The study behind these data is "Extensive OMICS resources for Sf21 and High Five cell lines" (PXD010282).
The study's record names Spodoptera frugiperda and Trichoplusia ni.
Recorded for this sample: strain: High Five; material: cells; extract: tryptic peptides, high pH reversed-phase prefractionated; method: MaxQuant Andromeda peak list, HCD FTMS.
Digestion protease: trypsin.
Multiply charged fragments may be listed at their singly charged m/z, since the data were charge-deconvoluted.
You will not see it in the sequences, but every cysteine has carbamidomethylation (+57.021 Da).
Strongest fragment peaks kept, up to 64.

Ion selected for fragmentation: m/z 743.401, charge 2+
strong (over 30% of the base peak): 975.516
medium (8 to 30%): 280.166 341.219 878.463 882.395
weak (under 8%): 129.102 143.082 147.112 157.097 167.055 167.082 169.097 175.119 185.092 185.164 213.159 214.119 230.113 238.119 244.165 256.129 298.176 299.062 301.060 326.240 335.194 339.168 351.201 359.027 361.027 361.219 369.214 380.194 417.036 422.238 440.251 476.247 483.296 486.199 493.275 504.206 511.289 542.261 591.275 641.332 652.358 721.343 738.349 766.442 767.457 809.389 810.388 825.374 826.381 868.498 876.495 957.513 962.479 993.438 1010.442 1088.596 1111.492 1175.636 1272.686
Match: AAAPSLPPEAFVSTK
Confidence: 0.99
Modifications: none; Bonds covered: 8 of 14; Source protein: E3 ubiquitin-protein ligase (LOC113497797, A0A7E5VYB1); Residues whose order the peaks leave open: P8-V12, S13-T14
Identified fragments:
y9	975.516
y8	878.463
int(PSL-18)	280.166
b2	143.082
y12	1272.686
y11	1175.636
int(PS-18)	167.082
int(PS)	185.092
int(PPEAFV)	641.332
int(PSL)	298.176
int(APSL)	369.214
int(PPEAF)	542.261
b3	214.119
y1-18	129.102
int(AP)	169.097
int(APS)	256.129
b6	511.289
y9-18	957.513
int(APS-18)	238.119
y3	335.194
b6-18	493.275
y1	147.112
y10	1088.596
b5-18	380.194
a6	483.296
int(PS-28)	157.097